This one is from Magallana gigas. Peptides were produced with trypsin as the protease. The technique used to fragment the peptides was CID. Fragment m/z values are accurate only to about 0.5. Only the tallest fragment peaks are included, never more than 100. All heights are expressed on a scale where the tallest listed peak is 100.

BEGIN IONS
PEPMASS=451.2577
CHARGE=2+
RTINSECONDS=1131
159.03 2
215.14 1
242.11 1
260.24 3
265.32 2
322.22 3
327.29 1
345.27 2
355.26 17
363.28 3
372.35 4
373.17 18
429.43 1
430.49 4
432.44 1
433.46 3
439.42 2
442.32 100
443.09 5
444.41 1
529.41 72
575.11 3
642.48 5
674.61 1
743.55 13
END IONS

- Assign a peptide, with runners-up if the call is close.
  1) SATIPASVR - 99%

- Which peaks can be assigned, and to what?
  529.41 -> y5, 265.32 -> y5++, 642.48 -> y6, 743.55 -> y7, 372.35 -> y7++, 159.03 -> b2, 260.24 -> b3, 373.17 -> b4, 363.28 -> y7-H2O++, 355.26 -> b4-H2O, 442.32 -> precursor-H2O++

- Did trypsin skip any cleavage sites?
  Zero missed sites.

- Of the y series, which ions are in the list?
  y5, y6 and y7.